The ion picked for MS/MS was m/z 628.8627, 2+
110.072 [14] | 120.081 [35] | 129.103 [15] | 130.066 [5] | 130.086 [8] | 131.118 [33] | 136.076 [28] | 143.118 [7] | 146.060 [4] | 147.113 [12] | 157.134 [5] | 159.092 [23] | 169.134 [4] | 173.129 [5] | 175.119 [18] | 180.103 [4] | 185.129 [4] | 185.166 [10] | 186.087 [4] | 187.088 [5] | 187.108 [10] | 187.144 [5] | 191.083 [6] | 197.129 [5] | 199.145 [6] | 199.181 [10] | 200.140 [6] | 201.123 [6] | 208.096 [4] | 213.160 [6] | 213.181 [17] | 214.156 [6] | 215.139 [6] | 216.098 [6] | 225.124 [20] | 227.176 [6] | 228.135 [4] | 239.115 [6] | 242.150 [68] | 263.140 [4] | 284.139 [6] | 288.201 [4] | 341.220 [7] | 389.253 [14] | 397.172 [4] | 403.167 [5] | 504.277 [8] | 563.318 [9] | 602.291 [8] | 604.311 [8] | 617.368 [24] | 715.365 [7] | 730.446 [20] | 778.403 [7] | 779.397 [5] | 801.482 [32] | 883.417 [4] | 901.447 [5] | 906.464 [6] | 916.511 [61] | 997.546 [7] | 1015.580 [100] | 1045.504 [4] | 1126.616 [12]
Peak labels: 175.119 (y_1 +R) | 288.201 (y_2 +I) | 389.253 (y_3 +T) | 504.277 (y_4 +D) | 617.368 (y_5 +L) | 730.446 (y_6 +L) | 801.482 (y_7 +A) | 916.511 (y_8 +D) | 1015.580 (y_9 +V) | 242.150 (b_2 +LQ) | 341.220 (b_3 +V) | 1126.616 (y_10-17) | 563.318 (y_10-18^2) | 225.124 (b_2-17) | 214.156 (a_2) | 157.134 (int(AL-28)) | 185.129 (int(AL)) | 187.144 (int(TI-28)) | 197.129 (int(TI-18)) | 199.181 (int(LL-28)) | 200.140 (int(QV-28)) | 215.139 (int(TI)) | 227.176 (int(LL)) | 228.135 (int(QV))
Sequence: LQVDALLDTIR
Reliability: near certain
Alternatives: nothing close
Molecular formula: C55H97N15O18
Bonds covered: 9 of 10
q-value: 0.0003
Protein match: Unconventional myosin-XVIIIa isoform X1 (myo18aa, A0AB32U2V6)
Residues: 1095-1105
Organism: Danio rerio
Order not shown by the fragments: L1-Q2

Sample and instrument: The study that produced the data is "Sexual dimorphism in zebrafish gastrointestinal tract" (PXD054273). The sample material stems from Danio rerio. Recorded for this sample: material: gastrointestinal tract. Digestion was done with trypsin. Fragmentation was carried out by HCD, with Q Exactive HF as the instrument.